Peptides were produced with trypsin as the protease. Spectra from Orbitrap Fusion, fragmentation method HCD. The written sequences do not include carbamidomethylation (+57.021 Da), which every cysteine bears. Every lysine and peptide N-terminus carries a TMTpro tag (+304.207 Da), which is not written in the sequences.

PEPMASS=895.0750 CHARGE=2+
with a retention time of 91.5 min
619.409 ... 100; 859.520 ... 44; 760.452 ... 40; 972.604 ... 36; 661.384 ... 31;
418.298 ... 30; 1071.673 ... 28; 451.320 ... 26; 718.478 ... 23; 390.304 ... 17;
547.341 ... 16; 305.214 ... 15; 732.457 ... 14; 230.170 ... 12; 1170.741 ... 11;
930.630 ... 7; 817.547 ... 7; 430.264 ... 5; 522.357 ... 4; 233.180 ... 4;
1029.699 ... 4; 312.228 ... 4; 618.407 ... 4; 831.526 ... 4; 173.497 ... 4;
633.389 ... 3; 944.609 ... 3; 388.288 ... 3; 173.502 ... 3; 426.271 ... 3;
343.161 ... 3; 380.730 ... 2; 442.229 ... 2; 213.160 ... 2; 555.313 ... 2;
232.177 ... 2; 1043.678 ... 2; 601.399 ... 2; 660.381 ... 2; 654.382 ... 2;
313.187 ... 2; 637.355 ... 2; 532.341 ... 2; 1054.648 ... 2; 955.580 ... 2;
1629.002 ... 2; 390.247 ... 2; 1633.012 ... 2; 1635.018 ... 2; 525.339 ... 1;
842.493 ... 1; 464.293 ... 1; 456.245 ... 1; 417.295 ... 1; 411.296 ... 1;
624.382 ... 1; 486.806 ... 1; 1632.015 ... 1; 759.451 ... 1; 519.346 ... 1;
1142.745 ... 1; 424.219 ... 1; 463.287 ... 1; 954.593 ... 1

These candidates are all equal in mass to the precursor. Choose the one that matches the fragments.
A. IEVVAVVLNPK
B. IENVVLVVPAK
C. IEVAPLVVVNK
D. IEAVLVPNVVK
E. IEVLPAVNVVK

Answer: B
Number of matched b and y ions: 3 for A, 15 for B, 3 for C, 3 for D and 3 for E.

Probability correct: 99%
Marked peaks: y3 = 619.41, b5 = 859.52, b4 = 760.45, b6 = 972.60, b3 = 661.38, b1 = 418.30, b7 = 1071.67, y1 = 451.32, y4 = 718.48, a1 = 390.30, b2 = 547.34, cleaved tag = 305.21, a4 = 732.46, b8 = 1170.74, y6 = 930.63, y5 = 817.55, y2 = 522.36, y7 = 1029.70, int. VVL = 312.23, a5 = 831.53, a3 = 633.39, a6 = 944.61, int. NVVL = 426.27, int. ENV = 343.16, int. ENVV = 442.23, int. VL = 213.16, a7 = 1043.68, y3-H2O = 601.40, int. NVV = 313.19, b7-NH3 = 1054.65, b6-NH3 = 955.58, b5-NH3 = 842.49, int. VVLV = 411.30, a2 = 519.35, a8 = 1142.75, b6-H2O = 954.59